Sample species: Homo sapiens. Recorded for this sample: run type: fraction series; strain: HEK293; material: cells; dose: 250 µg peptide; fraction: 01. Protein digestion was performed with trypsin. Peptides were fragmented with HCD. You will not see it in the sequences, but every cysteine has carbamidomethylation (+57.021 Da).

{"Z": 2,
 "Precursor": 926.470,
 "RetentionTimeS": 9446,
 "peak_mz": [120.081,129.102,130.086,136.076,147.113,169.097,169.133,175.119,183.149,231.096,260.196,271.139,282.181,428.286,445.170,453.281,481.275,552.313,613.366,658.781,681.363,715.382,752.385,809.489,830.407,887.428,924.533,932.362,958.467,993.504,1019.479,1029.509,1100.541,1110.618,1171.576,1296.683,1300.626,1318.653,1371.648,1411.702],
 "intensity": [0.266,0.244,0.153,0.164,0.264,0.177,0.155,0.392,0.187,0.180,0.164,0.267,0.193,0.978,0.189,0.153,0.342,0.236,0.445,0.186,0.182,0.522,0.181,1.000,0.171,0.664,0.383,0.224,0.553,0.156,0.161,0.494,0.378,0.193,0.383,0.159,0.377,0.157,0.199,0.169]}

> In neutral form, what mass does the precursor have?
It comes to 1850.925 Da, via (m/z − 1.00728) × 2.

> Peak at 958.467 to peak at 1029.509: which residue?
The observed gap, 71.042, agrees with the residue mass of alanine (A), 71.037.

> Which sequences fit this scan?
(carb)-GLGPLAEAAAAGDGAAAAGAAR - 90%

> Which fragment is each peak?
175.12 = y1 | 271.14 = b3 | 282.18 = int PLA | 453.28 = a5 | 481.28 = b5 | 552.31 = b6 | 681.36 = b7 | 715.38 = y9 | 752.39 = b8 | 830.41 = y10 | 887.43 = y11 | 958.47 = y12 | 1029.51 = y13 | 1100.54 = y14 | 1171.58 = y15 | 1300.63 = y16 | 1371.65 = y17

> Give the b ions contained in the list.
b3, b5, b6, b7 and b8.

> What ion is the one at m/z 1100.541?
m/z 1100.541 is assigned as y14, that is, the last 14 residues (AAAGDGAAAAGAAR), charge 1+.